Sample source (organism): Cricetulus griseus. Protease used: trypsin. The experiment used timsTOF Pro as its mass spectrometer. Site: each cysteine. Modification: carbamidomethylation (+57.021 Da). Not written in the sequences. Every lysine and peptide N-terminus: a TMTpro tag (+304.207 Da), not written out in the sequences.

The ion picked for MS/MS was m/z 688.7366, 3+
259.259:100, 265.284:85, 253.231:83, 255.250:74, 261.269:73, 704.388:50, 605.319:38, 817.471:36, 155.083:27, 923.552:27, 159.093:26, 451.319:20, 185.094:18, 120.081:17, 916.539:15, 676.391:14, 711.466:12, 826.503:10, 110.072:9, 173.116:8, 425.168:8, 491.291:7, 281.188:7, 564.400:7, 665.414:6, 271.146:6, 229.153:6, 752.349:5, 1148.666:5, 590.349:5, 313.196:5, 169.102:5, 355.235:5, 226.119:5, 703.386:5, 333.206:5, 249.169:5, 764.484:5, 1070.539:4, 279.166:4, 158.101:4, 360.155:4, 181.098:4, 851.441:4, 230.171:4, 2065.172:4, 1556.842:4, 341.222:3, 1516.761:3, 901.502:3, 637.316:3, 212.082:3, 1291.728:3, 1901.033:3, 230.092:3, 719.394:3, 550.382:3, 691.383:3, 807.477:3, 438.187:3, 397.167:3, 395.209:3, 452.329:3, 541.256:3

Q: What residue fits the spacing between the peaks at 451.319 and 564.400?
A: That is a gap of 113.081, so it matches leucine or isoleucine (L/I) (residue mass 113.084).

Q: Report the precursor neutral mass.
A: Computed: 2063.188 Da. Method: (m/z − 1.00728) × 3.

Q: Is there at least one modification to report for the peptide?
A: No, there is none to report.

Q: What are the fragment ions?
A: {"imm(F)": 120.08, "int(PGA)": 226.12, "int(PDF)": 360.16, "y1": 451.32, "y2": 564.40, "b3": 605.32, "a4": 676.39, "b4": 704.39, "y3": 711.47, "b5": 817.47, "y4": 826.50, "b6": 916.54, "y5": 923.55, "y8": 1148.67}

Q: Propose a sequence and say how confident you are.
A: ADNVIVPGAPDFLK (99%)

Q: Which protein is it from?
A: Catechol O-methyltransferase (Comt, G3HEP7), residues 212 to 225 (shared; other genes: 1).

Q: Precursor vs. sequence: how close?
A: The computed m/z is 688.7377; the error is therefore -1.6 ppm.

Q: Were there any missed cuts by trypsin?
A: No missed cleavages.